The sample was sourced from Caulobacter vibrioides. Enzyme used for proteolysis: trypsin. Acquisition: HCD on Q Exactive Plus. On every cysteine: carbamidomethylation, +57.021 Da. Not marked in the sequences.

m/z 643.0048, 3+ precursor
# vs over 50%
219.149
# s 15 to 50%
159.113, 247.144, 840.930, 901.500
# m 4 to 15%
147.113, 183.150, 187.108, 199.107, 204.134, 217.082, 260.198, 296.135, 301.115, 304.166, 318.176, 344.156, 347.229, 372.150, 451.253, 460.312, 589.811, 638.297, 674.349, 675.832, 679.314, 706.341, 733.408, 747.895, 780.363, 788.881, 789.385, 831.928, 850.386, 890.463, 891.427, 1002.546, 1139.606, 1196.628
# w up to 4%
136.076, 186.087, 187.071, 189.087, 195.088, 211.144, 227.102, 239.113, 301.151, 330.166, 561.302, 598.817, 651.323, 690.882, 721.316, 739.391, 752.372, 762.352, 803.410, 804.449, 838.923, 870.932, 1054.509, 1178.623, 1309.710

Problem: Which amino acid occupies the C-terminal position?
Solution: That is lysine (K).

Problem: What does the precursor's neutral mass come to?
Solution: 1925.993 Da, calculated as (m/z − 1.00728) × 3.

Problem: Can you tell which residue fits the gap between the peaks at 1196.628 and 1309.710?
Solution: The gap is 113.082, which matches leucine or isoleucine (L/I), residue mass 113.084.

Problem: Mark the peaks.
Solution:
| m/z | ion |
|---|---|
| 147.113 | y1+ |
| 260.198 | y2+ |
| 347.229 | y3+ |
| 460.312 | y4+ |
| 733.408 | y7+ |
| 804.449 | y8+ |
| 901.500 | y9+ |
| 451.253 | y9++ |
| 1002.546 | y10+ |
| 1139.606 | y11+ |
| 1196.628 | y12+ |
| 598.817 | y12++ |
| 1309.710 | y13+ |
| 690.882 | y14++ |
| 747.895 | y15++ |
| 840.930 | y17++ |
| 890.463 | y18++ |
| 247.144 | b2+ |
| 304.166 | b3+ |
| 561.302 | y11-H2O++ |
| 1178.623 | y12-H2O+ |
| 589.811 | y12-H2O++ |
| 739.391 | y15-NH3++ |
| 803.410 | y16-H2O++ |
| 831.928 | y17-H2O++ |
| 219.149 | a2+ |
| 186.087 | int(NA) |
| 187.071 | int(GE) |
| 189.087 | int(SE-CO) |
| 195.088 | int(GH) |
| 199.107 | int(TP) |
| 217.082 | int(SE) |
| 239.113 | int(HT) |
| 296.135 | int(GHT) |
| 301.115 | int(GEN) |
| 330.166 | int(SEL) |
| 372.150 | int(GENA) |

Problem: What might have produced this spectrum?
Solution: FVGENAIGHTPAGSELSIK [99%]

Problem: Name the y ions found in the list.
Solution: y1, y2, y3, y4, y7, y8, y9, y10, y11, y12, y13, y14, y15, y17 and y18.

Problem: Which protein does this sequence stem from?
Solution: DUF4139 domain-containing protein (CCNA_01090, A0A0H3C8L8), residues 346 to 364.